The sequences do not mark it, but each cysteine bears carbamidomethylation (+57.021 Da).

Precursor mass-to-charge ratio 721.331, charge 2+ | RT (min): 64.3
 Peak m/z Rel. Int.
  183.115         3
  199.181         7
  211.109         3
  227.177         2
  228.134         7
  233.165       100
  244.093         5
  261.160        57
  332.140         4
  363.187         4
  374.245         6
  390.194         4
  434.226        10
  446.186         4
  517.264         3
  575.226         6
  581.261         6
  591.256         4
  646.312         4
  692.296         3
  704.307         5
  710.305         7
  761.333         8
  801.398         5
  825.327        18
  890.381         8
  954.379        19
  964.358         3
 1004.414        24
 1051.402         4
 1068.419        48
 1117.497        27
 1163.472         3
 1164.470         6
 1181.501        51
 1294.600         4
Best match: FLLNEDEM[Oxidation]ATDK (confidence 99%)
PTMs: oxidation on M8
Monoisotopic mass: 1440.6443 Da
Bond coverage: 9 of 11
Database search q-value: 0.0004
Protein: Transaldolase (BV898_03596, A0A1W0X4X7)
Position in protein: 294-305
Protein's organism: Hypsibius exemplaris
Annotation: y3 363.187; y4 434.226; y5 581.261; y6 710.305; y7 825.327; y8 954.379; y9 1068.419; y10 1181.501; y10(2+) 591.256; y11 1294.600; b2 261.160; b3 374.245; y5-CH4SO 517.264; y6-H2O 692.296; y7-CH4SO 761.333; y8-CH4SO 890.381; y9-CH4SO 1004.414; y9-NH3 1051.402; y10-CH4SO 1117.497; y10-NH3 1164.470; a2 233.165; int LL-CO 199.181; int LL 227.177; int LN 228.134; int NE 244.093

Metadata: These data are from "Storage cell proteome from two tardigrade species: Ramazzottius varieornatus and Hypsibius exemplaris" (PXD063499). Species in the dataset: Ramazzottius varieornatus and Hypsibius exemplaris. Conditions of this sample: material: storage cells; treatment: starved 48 h. The protease here was trypsin. Spectra were recorded on Orbitrap Exploris 480 using HCD fragmentation.